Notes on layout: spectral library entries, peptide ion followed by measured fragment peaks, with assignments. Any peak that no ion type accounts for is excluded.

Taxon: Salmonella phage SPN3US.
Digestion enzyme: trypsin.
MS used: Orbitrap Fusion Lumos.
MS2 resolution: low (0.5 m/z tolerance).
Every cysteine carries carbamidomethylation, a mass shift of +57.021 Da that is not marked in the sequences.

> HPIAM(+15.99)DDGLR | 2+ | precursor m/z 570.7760
158.2;8 y1-NH3
175.2;30 y1
217.2;9 b2-H2O
235.2;100 b2
330.3;60 b3-H2O
345.3;84 y3
348.3;15 b3
460.3;40 y4
502.3;65 y9^2
561.8;88 p-H2O^2
575.3;14 y5
722.3;10 y6
778.3;8 b7-H2O
793.3;52 y7
906.4;27 y8
1003.4;38 y9
Confidence: firm, 99%